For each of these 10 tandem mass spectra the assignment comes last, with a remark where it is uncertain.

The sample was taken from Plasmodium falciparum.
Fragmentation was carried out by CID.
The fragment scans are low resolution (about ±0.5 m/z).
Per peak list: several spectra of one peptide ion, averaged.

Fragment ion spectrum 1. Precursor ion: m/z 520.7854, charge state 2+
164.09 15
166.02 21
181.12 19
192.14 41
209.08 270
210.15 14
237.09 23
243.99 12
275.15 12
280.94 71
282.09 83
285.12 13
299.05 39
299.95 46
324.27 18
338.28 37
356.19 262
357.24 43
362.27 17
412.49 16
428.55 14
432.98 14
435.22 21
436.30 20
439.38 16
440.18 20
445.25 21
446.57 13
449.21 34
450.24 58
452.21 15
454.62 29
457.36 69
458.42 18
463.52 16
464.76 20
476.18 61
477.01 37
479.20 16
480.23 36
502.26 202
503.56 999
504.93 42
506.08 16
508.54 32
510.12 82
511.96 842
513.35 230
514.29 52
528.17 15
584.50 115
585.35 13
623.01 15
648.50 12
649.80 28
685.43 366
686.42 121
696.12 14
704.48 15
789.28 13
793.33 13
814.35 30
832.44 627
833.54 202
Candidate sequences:
1. AHFTAPAGLR (99%)
Monoisotopic mass: 1039.5563 Da
Share of listed intensity explained: 59%
Annotation:
209.08,b2
338.28,b3-H2O
356.19,b3
357.24,b3 13C
457.36,b4
458.42,b4 13C
510.12,b5-H2O
511.96,prec-H2O++
513.35,y5
514.29,y5 13C
584.50,y6
585.35,y6 13C
685.43,y7
686.42,y7 13C
814.35,y8-H2O
832.44,y8
833.54,y8 13C

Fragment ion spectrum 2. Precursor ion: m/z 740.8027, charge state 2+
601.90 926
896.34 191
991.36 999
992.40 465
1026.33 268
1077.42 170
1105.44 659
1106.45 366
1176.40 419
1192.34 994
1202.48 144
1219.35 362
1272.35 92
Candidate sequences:
1. FNNNNNNNMDNR (90%)
Monoisotopic mass: 1479.5909 Da
Share of listed intensity explained: 69%
Annotation:
991.36,y8
992.40,y8 13C
1077.42,b9
1105.44,y9
1106.45,y9 13C
1192.34,b10
1202.48,y10-NH3
1219.35,y10

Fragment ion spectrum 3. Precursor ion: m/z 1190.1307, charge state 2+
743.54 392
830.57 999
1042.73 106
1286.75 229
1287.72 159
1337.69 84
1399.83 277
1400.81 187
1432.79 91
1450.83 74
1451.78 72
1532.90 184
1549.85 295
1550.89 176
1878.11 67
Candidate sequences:
1. TLTSVYDSILEDIVSPSEIIGK (90%)
Monoisotopic mass: 2378.2468 Da
Share of listed intensity explained: 100%
Annotation:
743.54,y7
830.57,y8
1042.73,y10
1286.75,y12
1287.72,y12 13C
1337.69,b12
1399.83,y13
1400.81,y13 13C
1432.79,b13-H2O
1450.83,b13
1451.78,b13 13C
1532.90,b14-NH3
1549.85,b14
1550.89,b14 13C
1878.11,y17

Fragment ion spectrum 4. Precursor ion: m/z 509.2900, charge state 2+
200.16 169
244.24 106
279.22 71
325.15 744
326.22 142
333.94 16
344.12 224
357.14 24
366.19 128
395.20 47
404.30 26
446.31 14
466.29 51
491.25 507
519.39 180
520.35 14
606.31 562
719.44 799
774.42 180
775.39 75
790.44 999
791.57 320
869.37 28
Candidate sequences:
1. NLALSFQPK (99%)
Monoisotopic mass: 1016.5655 Da
Share of listed intensity explained: 64%
Protein's organism: Plasmodium falciparum
Annotation:
200.16,a2
244.24,y2
395.20,b4-NH3
519.39,y4
520.35,y4 13C
606.31,y5
719.44,y6
774.42,b7
775.39,b7 13C
790.44,y7
791.57,y7 13C

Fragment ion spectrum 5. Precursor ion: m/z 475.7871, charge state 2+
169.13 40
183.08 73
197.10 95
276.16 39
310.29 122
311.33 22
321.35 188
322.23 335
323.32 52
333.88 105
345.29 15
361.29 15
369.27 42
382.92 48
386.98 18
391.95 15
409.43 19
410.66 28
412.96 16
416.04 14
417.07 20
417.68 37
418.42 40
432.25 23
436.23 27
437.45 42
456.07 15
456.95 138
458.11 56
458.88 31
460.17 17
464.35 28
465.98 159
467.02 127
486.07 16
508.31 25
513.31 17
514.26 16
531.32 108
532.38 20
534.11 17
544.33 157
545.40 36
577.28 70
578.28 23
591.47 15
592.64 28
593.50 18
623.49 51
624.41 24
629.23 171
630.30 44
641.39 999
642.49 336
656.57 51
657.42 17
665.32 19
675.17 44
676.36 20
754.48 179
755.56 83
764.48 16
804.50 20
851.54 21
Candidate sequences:
1. VPLPPTAQK (99%)
Monoisotopic mass: 949.5597 Da
Share of listed intensity explained: 48%
Annotation:
169.13,a2
197.10,b2
310.29,b3
321.35,y6++
544.33,y5
545.40,y5 13C
641.39,y6
642.49,y6 13C
754.48,y7
755.56,y7 13C
804.50,b8
851.54,y8

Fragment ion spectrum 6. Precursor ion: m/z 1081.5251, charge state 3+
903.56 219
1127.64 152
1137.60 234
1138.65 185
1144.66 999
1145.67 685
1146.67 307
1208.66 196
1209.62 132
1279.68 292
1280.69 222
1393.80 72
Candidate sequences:
1. DKNDILNFAIPMGC[Carbamidomethyl]NFIAASFIQSADDVR (60%)
Annotation:
903.56,y8
1127.64,b10-NH3
1137.60,y10
1138.65,y10 13C
1144.66,b10
1145.67,b10 13C
1208.66,y11
1209.62,y11 13C
1279.68,y12
1280.69,y12 13C

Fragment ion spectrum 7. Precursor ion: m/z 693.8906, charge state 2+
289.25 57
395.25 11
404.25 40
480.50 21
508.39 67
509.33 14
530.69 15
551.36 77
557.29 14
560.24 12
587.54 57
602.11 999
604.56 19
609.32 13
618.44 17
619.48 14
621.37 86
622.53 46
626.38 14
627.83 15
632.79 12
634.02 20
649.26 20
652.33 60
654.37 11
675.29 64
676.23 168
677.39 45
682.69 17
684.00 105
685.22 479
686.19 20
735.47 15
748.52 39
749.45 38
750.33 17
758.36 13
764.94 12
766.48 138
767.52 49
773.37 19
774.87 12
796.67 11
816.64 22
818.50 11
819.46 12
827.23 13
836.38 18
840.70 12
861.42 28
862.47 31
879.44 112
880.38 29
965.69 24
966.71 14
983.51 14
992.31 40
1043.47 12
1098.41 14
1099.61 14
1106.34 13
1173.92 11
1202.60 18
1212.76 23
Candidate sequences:
1. IAPLLLNTFDGGR (99%)
Monoisotopic mass: 1385.7667 Da
Share of listed intensity explained: 70%
Annotation:
289.25,y3
404.25,y4
480.50,a5
508.39,b5
509.33,b5 13C
551.36,y5
602.11,y11++
621.37,b6
622.53,b6 13C
652.33,y6
685.22,prec-H2O++
748.52,y7-H2O
766.48,y7
767.52,y7 13C
861.42,y8-H2O
862.47,y8-NH3
879.44,y8
880.38,y8 13C
965.69,b9-H2O
1212.76,b12

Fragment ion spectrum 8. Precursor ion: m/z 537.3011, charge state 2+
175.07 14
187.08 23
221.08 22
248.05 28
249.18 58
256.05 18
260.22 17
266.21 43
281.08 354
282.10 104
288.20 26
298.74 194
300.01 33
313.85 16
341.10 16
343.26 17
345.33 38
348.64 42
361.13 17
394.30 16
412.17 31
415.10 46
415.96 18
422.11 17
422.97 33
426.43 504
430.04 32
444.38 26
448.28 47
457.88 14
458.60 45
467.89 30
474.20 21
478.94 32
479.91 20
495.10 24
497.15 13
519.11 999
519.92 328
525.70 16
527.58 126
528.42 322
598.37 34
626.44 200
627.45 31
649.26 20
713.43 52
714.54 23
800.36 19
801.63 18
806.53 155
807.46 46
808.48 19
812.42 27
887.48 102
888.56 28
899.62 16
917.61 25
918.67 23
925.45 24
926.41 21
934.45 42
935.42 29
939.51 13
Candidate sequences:
1. VSSSSPALGIR (99%)
Monoisotopic mass: 1072.5877 Da
Share of listed intensity explained: 20%
Annotation:
187.08,b2
288.20,y2
345.33,y3
444.38,y9++
448.28,b5
528.42,prec-H2O++
598.37,b7-H2O
626.44,y6
627.45,y6 13C
713.43,y7
714.54,y7 13C
887.48,y9
888.56,y9 13C

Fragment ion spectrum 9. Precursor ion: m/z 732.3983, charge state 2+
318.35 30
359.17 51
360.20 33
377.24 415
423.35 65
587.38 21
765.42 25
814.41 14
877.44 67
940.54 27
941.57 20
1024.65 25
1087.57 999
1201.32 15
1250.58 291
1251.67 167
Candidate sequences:
1. NVYPILNNLFEK (90%)
Monoisotopic mass: 1462.7820 Da
Share of listed intensity explained: 93%
Annotation:
359.17,b3-H2O
377.24,b3
423.35,y3
587.38,b5
814.41,b7
877.44,y7
1024.65,b9-NH3
1087.57,y9
1250.58,y10
1251.67,y10 13C

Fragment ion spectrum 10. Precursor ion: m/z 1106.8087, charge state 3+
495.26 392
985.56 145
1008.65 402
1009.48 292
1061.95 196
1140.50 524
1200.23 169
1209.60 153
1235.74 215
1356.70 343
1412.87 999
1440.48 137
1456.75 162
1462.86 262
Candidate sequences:
1. QMDDDEENYDEDDEIGGLVQSAEIISFNK (60%)
Annotation:
495.26,y4
985.56,b17++
1008.65,y9
1009.48,y9 13C
1140.50,b9
1235.74,y11
1412.87,b25++
1462.86,y14